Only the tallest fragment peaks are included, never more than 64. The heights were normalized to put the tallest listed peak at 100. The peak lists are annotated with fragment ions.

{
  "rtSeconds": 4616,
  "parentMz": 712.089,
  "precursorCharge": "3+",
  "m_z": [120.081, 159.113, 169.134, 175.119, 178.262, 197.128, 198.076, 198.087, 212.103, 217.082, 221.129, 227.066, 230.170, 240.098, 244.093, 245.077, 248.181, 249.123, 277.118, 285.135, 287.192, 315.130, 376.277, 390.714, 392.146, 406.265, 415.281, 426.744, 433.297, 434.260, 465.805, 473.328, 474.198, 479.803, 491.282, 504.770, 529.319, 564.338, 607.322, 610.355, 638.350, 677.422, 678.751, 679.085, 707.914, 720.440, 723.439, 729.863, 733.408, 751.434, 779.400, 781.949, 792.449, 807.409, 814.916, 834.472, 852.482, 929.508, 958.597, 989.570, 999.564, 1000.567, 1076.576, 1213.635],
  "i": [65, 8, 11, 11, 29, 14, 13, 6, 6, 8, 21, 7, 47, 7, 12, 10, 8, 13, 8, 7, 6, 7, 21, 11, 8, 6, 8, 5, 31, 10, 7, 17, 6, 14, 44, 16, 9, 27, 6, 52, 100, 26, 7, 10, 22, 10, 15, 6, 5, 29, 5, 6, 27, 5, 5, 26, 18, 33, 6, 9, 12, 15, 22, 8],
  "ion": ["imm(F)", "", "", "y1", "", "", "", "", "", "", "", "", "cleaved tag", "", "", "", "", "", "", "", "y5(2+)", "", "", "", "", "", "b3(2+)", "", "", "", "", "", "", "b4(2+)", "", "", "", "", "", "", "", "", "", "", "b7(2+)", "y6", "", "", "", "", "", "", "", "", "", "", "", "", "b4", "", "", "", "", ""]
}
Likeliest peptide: (+229.16)-K(+229.16)IEEIK(+100.02)DFLLTAR (35%); or something else (65%)

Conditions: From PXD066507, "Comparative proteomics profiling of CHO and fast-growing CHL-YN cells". Organism of origin: Cricetulus griseus. Sample conditions: tmt channels: CHO-K1-IgG cells, CHL-YN-IgG cells, lung tissue (triplicates); fraction: 12. Protein cleavage by trypsin. Acquired on Orbitrap Fusion Lumos with HCD.